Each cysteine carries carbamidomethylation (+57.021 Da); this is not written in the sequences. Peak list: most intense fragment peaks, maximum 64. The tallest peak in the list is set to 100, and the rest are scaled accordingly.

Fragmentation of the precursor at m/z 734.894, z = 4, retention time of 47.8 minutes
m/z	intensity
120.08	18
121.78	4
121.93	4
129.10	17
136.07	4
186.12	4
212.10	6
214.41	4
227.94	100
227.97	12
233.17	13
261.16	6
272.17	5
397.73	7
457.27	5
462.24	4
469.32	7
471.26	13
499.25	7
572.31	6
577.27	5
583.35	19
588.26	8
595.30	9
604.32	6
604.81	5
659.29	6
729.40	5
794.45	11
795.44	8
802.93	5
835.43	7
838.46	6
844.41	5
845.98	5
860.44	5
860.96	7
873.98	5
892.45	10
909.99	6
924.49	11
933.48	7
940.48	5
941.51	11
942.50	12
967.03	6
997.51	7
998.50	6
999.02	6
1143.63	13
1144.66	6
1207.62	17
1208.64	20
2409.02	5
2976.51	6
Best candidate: GGLKLNPNFLVDFGKEPLGPALAHEM(ox)R (fairly high, 90%)
Calculated mass: 2935.5378 Da
Bonds covered: 10 of 26
Marked peaks:
- 120.08: immonium F
- 397.73: b8++
- 469.32: b5
- 471.26: b9++
- 499.25: y9++
- 583.35: b6
- 588.26: y4
- 595.30: y16+++
- 604.32: y11++
- 659.29: y5
- 794.45: b8
- 860.44: y16-CH4SO++
- 892.45: y16++
- 924.49: b9-NH3
- 933.48: y17-NH3++
- 940.48: y8
- 941.51: b9
- 998.50: y18++
- 1143.63: y11-CH4SO
- 1207.62: y11
- 1208.64: y11 M+1

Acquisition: The study's record names Mus musculus and Heterocephalus glaber. The digestion used trypsin. Note that the data were acquired on Orbitrap Exploris 480 with HCD fragmentation.